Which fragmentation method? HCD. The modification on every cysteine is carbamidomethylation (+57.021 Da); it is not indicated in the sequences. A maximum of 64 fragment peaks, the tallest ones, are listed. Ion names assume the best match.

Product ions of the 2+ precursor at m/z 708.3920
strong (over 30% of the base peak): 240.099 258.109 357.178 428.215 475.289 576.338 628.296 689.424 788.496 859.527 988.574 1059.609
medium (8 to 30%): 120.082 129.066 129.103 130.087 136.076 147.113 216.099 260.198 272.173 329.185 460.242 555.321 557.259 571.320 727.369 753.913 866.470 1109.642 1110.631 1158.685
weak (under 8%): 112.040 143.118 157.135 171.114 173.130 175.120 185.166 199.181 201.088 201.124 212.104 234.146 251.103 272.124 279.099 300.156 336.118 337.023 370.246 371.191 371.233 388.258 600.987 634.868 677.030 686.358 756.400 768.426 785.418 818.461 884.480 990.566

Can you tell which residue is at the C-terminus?
K = lysine.

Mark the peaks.
y(1) +K	147.113
y(2) +L	260.198
y(3) +Q	388.258
y(4) +S	475.289
y(5) +T	576.338
y(6) +L	689.424
y(7) +V	788.496
y(8) +A	859.527
y(9) +E	988.574
y(10) +A	1059.609
y(11) +V	1158.685
b(2) +(+42.01)-SQ	258.109
b(3) +V	357.178
b(4) +A	428.215
b(5) +E	557.259
b(6) +A	628.296
b(7) +V	727.369
y(1)-H2O	129.103
y(1)-NH3	130.087
y(3)-H2O	370.246
y(3)-NH3	371.233
y(12)-H2O^2+	634.868
b(2)-H2O	240.099
a(3)	329.185
int. VA-CO	143.118
int. VA	171.114
int. AE	201.088
int. SQ	216.099
int. AEA	272.124
int. VAE	300.156
int. VAEA	371.191

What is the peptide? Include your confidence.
{"(+42.01)-SQVAEAVLTSQLK": "99%"}

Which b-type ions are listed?
b2, b3, b4, b5, b6 and b7.